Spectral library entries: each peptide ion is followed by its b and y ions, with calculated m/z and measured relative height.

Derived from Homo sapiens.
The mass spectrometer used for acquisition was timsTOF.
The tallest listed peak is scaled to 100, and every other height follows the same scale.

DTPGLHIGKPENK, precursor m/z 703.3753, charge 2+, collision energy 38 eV
484.240; 66 "b5" / 487.251; 100 "y4" / 621.299; 32 "b6" / 672.367; 62 "y6" / 734.383; 68 "b7" / 791.405; 70 "b8" / 919.500; 11 "b9" / 922.510; 95 "y8"
1092.616; 61 "y10" / 1145.595; 58 "b11"

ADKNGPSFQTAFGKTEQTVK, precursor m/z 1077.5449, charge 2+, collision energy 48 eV
604.330; 50 "y5" / 670.315; 100 "b7" / 705.378; 69 "y6" / 833.473; 58 "y7" / 1037.563; 69 "y9" / 1484.774; 48 "y13"

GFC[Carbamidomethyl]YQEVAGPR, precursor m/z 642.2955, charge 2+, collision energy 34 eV
329.193; 54 "y3" / 365.128; 100 "b3" / 400.230; 58 "y4" / 499.299; 51 "y5" / 628.341; 43 "y6" / 756.400; 36 "y7" / 785.292; 10 "b6" / 919.463; 37 "y8"
1079.494; 32 "y9" / 1109.472; 14 "b10"

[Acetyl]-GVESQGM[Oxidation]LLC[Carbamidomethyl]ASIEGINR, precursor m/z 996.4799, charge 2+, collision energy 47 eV
328.150; 100 "b3" / 459.267; 71 "y4" / 588.310; 79 "y5" / 788.426; 87 "y7" / 859.463; 64 "y8" / 1019.494; 50 "y9" / 1245.662; 9 "y11"

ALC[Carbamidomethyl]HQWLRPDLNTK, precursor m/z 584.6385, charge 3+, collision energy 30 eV
248.160; 59 "y2" / 362.203; 30 "y3" / 422.238; 72 "y7^2" / 455.224; 55 "b7^2" / 475.287; 69 "y4" / 482.218; 43 "b4" / 533.274; 42 "b8^2" / 571.819; 52 "y9^2"
581.801; 100 "b9^2" / 590.314; 31 "y5" / 610.277; 45 "b5" / 635.849; 57 "y10^2" / 639.314; 53 "b10^2" / 687.367; 44 "y6" / 695.856; 81 "b11^2" / 704.378; 74 "y11^2"
752.878; 36 "b12^2" / 784.394; 94 "y12^2" / 803.401; 88 "b13^2" / 956.552; 44 "y8" / 1142.632; 65 "y9"

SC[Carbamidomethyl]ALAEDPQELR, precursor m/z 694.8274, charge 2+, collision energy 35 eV
248.070; 23 "b2" / 319.107; 86 "b3" / 417.246; 5 "y3" / 432.191; 31 "b4" / 503.228; 39 "b5" / 545.304; 21 "y4" / 632.271; 16 "b6" / 642.357; 100 "y5"
747.298; 23 "b7" / 757.384; 85 "y6" / 886.427; 56 "y7" / 957.464; 67 "y8" / 1070.548; 50 "y9" / 1141.585; 48 "y10"

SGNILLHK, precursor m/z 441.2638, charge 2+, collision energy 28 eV
259.104; 65 "b3" / 284.172; 100 "y2" / 372.188; 45 "b4" / 397.256; 34 "y3" / 485.272; 42 "b5" / 510.340; 82 "y4" / 598.356; 26 "b6" / 623.424; 64 "y5"
737.467; 47 "y6" / 794.488; 67 "y7"

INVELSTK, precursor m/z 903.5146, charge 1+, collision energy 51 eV
327.203; 68 "b3" / 335.193; 66 "y3" / 448.277; 82 "y4" / 456.245; 84 "b4" / 569.329; 100 "b5" / 577.319; 58 "y5" / 656.361; 62 "b6" / 676.388; 46 "y6"

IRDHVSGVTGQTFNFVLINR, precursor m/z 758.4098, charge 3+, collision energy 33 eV
383.204; 58 "b7^2" / 402.246; 35 "y3" / 432.738; 49 "b8^2" / 483.262; 21 "b9^2" / 511.793; 44 "y8^2" / 515.330; 100 "y4" / 522.278; 22 "b4" / 575.802; 54 "b11^2"
614.398; 54 "y5" / 621.347; 24 "b5" / 626.326; 58 "b12^2" / 708.379; 15 "b6" / 756.881; 8 "b14^2" / 761.467; 57 "y6" / 765.400; 36 "b7" / 830.416; 89 "b15^2"
864.469; 20 "b8" / 875.510; 24 "y7" / 879.950; 84 "b16^2" / 936.492; 46 "b17^2" / 965.516; 34 "b9" / 1022.538; 26 "b10" / 1022.578; 7 "y8" / 1123.626; 35 "y9"

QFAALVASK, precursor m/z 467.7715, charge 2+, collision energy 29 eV
305.182; 45 "y3" / 347.171; 38 "b3" / 404.250; 73 "y4" / 418.208; 77 "b4" / 517.334; 100 "y5" / 531.293; 30 "b5" / 588.372; 69 "y6" / 659.409; 71 "y7"
788.430; 32 "b8" / 806.477; 52 "y8"